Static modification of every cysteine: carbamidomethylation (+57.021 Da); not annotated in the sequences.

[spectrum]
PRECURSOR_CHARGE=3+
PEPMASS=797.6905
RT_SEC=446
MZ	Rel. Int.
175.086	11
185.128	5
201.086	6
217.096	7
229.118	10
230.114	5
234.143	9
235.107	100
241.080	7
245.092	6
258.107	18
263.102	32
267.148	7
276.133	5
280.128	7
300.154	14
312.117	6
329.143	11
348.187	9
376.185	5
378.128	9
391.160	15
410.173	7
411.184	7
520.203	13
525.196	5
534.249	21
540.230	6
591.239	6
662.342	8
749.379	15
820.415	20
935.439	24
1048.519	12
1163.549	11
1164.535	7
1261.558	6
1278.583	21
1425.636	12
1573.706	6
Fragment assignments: no ion series assigned
Top candidate: no confident match

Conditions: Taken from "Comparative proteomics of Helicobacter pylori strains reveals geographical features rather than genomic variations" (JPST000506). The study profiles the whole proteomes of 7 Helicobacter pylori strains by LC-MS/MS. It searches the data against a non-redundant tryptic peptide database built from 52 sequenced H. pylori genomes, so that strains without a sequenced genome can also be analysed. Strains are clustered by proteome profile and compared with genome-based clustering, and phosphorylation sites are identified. Experimental condition: organism: Helicobacter pylori. The protease used was trypsin.